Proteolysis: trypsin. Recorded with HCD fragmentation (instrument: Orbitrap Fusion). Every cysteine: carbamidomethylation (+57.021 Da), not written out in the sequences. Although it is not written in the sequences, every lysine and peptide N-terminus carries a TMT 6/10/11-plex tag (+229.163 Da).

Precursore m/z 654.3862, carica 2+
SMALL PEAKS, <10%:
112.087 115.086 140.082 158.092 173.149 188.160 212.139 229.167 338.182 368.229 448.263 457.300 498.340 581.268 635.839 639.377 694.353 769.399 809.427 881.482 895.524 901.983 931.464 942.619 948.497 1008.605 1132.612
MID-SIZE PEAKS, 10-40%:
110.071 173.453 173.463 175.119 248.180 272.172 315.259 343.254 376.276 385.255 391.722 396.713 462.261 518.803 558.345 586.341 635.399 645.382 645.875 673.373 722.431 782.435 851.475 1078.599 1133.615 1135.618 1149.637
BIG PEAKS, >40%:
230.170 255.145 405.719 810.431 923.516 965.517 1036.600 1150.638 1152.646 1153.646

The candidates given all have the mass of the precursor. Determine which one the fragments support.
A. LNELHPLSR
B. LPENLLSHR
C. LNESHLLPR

(C)

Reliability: secure, 99%
Fragment matches:
ion	m/z
b(5)++	405.719
tag ion	230.170
b(5)+	810.431
y(8)+	965.517
b(7)+	1036.600
b(6)+	923.516
y(2)-NH3+	255.145
y(2)+	272.172
b(4)+	673.373
y(6)+	722.431
b(6)++	462.261
precursor-NH3++	645.875
b(3)+	586.341
H immonium	110.071
precursor-H2O++	645.382
y(1)+	175.119
b(1)+	343.254
a(1)+	315.259
b(5)-H2O++	396.713
y(7)+	851.475
y(3)+	385.255
a(3)+	558.345
a(5)+	782.435
b(7)++	518.803
y(5)+	635.399
b(2)+	457.300
y(3)-NH3+	368.229
y(4)+	498.340
a(6)+	895.524
y(8)-NH3+	948.497
y(1)-NH3+	158.092
R-NH3 immonium	112.087
a(7)+	1008.605
int SHL	338.182